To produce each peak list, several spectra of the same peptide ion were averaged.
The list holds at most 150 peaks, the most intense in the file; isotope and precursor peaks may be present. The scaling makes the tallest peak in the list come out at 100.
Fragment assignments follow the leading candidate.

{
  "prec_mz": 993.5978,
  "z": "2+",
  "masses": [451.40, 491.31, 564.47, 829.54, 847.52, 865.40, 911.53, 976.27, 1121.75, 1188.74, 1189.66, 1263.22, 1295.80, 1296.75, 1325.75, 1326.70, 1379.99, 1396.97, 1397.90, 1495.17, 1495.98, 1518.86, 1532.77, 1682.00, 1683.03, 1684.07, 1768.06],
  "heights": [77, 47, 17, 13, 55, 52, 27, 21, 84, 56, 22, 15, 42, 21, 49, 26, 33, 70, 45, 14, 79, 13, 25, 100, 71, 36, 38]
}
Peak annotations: y1 (451.40), b1 (491.31), y2 (564.47), b5-H2O (847.52), b5 (865.40), y5 (911.53), y7 (1121.75), b8 (1188.74), b8 iso1 (1189.66), y9 (1295.80), y9 iso1 (1296.75), y10 (1396.97), y10 iso1 (1397.90), y11 (1495.98), b11-NH3 (1518.86)
Peptide call: [iTRAQ8plex]-WVTSSPIIFSLK[iTRAQ8plex], probability 99%
Mods: an iTRAQ 8-plex tag on the N-terminus and an iTRAQ 8-plex tag on K12; Formula: C81[13C]14H152N20[15N]2O23; Calculated monoisotopic mass: 1985.1811 Da; Share of listed intensity explained: 62%; Order not fixed by the main ion series: P6-I7, F9-S10

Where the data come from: Organism: Arabidopsis thaliana. Fragmentation by CID. Fragment masses are of low resolution, good to about 0.5 m/z.